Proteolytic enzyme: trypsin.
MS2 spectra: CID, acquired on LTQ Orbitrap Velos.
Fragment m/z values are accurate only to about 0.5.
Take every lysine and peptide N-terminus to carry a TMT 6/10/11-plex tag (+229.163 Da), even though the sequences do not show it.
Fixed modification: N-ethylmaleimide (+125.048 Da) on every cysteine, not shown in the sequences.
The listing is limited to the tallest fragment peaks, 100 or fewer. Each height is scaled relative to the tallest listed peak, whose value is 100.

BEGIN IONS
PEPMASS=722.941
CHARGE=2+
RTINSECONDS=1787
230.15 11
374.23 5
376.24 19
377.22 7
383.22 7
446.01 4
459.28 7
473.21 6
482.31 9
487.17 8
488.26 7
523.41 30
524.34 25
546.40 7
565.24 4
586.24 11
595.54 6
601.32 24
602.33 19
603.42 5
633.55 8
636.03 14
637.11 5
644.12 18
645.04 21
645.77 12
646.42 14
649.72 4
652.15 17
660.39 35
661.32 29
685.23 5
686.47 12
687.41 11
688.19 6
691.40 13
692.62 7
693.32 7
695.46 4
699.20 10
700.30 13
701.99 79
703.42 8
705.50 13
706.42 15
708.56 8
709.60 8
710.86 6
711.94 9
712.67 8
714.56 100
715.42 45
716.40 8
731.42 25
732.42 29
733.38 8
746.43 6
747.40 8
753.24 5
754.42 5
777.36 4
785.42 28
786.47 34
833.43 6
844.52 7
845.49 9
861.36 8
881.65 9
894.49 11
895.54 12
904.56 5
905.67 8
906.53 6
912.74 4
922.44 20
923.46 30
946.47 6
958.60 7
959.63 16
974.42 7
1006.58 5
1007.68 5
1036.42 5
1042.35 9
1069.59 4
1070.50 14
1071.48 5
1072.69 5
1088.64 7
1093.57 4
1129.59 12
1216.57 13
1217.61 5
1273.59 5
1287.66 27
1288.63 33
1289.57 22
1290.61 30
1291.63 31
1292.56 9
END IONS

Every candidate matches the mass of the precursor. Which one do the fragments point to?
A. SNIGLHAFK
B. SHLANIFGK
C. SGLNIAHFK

Pick C, SGLNIAHFK. Per candidate, the matched b and y ions number 9 for A, 4 for B and 15 for C.

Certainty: near certain, 99%
Marked peaks: 376.24 = y1, 523.41 = y2, 660.39 = y3, 731.42 = y4, 844.52 = y5, 958.60 = y6, 374.23 = b2, 487.17 = b3, 601.32 = b4, 785.42 = b6, 922.44 = b7, 1069.59 = b8, 904.56 = b7-H2O, 459.28 = a3, 894.49 = a7, 377.22 = y1 13C